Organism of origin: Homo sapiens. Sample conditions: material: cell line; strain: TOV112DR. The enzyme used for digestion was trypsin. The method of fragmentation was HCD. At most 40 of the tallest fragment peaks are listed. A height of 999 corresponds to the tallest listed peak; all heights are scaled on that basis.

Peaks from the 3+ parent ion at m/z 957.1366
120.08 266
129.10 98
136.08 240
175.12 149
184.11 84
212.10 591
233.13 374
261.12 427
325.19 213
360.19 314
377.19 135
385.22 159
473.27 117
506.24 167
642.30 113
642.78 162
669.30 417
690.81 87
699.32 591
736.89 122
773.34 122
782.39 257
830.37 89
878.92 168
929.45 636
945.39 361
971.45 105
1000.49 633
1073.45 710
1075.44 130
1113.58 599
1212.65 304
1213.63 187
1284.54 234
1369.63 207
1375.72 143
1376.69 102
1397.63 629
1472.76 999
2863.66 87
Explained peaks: 120.08 Imm-F | 136.08 Imm-Y | 175.12 y1 | 184.11 b3-H2O²⁺ | 212.10 internal-PN | 233.13 b4-NH3²⁺ | 261.12 internal-PY | 325.19 internal-PNL | 360.19 internal-PYV | 377.19 y3 | 385.22 b3 | 473.27 internal-LPYV | 506.24 y4 | 642.30 b5 | 642.78 b11²⁺ | 669.30 y5 | 699.32 b12²⁺ | 736.89 y12²⁺ | 773.34 b6 | 782.39 y6 | 830.37 b7 | 878.92 b15²⁺ | 929.45 y7 | 945.39 b8 | 1000.49 y8 | 1073.45 b9 | 1113.58 y9 | 1212.65 y10 | 1284.54 b11 | 1369.63 a12 | 1375.72 y11 | 1397.63 b12 | 1472.76 y12
Proposed peptide: DRLPC(+57.02)MGDQPNLPYVLAFLYEAMR (99%)
Elemental formula: C128H197N33O36S3
Theoretical neutral mass: 2868.3761 Da
Precursor mass error: +4.1 ppm
Share of listed intensity explained: 93%
Cleavages seen: 18 of 23
From protein: Cytochrome P450 1B1 (CYP1B1, Q16678)
Neutral mass: 2868.388 Da
Order taken from the database: D1-L3, P4-C5, P10-N11, A22-M23